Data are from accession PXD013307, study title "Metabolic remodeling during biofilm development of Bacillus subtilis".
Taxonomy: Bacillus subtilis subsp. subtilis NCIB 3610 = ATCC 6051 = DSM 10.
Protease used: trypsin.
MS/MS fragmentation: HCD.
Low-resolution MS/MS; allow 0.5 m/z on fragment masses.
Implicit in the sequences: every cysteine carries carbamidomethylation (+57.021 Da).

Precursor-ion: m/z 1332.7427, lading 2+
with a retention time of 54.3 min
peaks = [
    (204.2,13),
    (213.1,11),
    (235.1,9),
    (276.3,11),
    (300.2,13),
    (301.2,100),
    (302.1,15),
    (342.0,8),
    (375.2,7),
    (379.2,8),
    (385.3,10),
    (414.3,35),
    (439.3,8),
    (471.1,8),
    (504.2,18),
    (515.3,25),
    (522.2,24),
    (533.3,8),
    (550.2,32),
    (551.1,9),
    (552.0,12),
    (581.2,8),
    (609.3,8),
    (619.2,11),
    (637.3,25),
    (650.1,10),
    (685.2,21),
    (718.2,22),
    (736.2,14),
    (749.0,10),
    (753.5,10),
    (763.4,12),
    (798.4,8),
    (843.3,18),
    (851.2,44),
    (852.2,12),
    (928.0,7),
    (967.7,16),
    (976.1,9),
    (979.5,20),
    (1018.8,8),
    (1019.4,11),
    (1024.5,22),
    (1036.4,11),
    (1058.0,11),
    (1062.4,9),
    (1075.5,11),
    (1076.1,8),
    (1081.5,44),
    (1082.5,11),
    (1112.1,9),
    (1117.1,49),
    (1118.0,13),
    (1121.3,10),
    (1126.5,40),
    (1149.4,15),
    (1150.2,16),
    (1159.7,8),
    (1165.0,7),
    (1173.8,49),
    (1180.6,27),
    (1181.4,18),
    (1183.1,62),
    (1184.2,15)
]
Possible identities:
#1 LADLHSVDQGIVHVVGPELGLTLPGK [0.99]
Molecular formula: C120H198N32O36 | Theoretical neutral mass: 2663.4647 Da | Share of listed intensity explained: 57% | Cleavages seen: 16 of 25 | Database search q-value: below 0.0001 | Species: Bacillus subtilis | Order taken from the database: L1-D3, V7-D8, V12-V14, P17-E18, L19-L21, G25-K26
Annotation: 204.2 [y2]; 300.2 [b3]; 301.2 [y3]; 414.3 [y4]; 515.3 [y5]; 522.2 [a5]; 550.2 [b5]; 551.1 [b5+i]; 609.3 [a6]; 619.2 [b6-18]; 637.3 [b6]; 798.4 [y8]; 851.2 [b8]; 852.2 [b8+i]; 979.5 [b9]; 1019.4 [b10-17]; 1024.5 [y10]; 1036.4 [b10]; 1058.0 [y21^2]; 1075.5 [b21^2]; 1081.5 [y11]; 1082.5 [y11+i]; 1126.5 [y22^2]; 1149.4 [b11]; 1180.6 [y12]; 1181.4 [y12+i]; 1183.1 [y23^2]